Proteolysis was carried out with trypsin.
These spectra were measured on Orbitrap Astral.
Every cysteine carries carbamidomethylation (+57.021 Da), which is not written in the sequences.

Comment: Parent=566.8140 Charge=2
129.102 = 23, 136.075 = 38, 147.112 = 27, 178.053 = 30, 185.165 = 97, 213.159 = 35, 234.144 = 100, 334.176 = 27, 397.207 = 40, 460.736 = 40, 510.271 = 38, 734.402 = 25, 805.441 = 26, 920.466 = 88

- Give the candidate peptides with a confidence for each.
  LVDAGKVDTSK (confident, 99%)

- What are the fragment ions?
  y1-H2O = 129.102 | y1 = 147.112 | a2 = 185.165 | b2 = 213.159 | y2 = 234.144 | y9^2 = 460.736 | y10^2 = 510.271 | y7 = 734.402 | y8 = 805.441 | y9 = 920.466

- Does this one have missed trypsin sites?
  Yes: after K6 (1 in all).

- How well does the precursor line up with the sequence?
  The error is -0.1 ppm relative to the theoretical m/z of 566.8141.

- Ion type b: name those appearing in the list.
  b2.

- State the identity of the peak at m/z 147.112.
  The peak at m/z 147.112 is the ion y1, which here means the last residue (K), charge 1+.